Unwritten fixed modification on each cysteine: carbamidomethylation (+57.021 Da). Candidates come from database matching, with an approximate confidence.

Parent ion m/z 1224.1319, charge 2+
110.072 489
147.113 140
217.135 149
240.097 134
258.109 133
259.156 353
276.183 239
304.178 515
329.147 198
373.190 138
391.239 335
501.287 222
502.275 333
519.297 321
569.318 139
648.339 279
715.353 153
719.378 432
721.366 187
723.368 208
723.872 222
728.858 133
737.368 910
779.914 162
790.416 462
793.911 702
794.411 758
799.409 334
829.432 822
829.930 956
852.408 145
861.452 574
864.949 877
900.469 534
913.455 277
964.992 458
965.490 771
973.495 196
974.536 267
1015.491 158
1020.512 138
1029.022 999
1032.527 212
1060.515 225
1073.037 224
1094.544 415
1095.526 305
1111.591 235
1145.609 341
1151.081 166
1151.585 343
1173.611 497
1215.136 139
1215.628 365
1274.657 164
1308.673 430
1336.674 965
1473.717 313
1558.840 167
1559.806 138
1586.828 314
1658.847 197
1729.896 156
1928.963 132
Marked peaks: 147.113 (y1 +K); 391.239 (y3 +ML); 519.297 (y4 +Q); 648.339 (y5 +E); 719.378 (y6 +A); 790.416 (y7 +A); 861.452 (y8 +A); 974.536 (y9 +L); 1111.591 (y10 +H); 1274.657 (y11 +Y); 304.178 (b2 +RF); 569.318 (b5 +PPA); 799.409 (b7 +TE); 913.455 (b8 +N); 1060.515 (b9 +F); 1173.611 (b10 +L); 1336.674 (b11 +Y); 1473.717 (b12 +H); 737.368 (b12^2); 1586.828 (b13 +L); 793.911 (b13^2); 829.432 (b14^2 +A); 864.949 (b15^2 +A); 900.469 (b16^2 +A); 1928.963 (b17 +E); 964.992 (b17^2); 1029.022 (b18^2 +Q); 1094.544 (b19^2 +M); 1151.081 (b20^2 +L); 501.287 (y4-18); 502.275 (y4-17); 728.858 (b12-17^2); 1020.512 (b18-17^2); 276.183 (a2); 1032.527 (a9); 1145.609 (a10); 1308.673 (a11); 1215.136 (prec-18^2); 1215.628 (prec-17^2); 240.097 (internal EQ-18); 258.109 (internal EQ); 329.147 (internal AEQ); 373.190 (internal QML); 110.072 (imm(H)); 794.411 (b13^2+i); 829.930 (b14^2+i); 965.490 (b17^2+i); 1151.585 (b20^2+i)
Suggested sequence: RFPPATENFLYHLAAAEQMLK
How sure: secure
Modified residues: none
Formula: C113H171N29O30S
Mass error: +1.0 ppm

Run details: Sample species: Homo sapiens. Cleaved with trypsin. Fragmentation: HCD.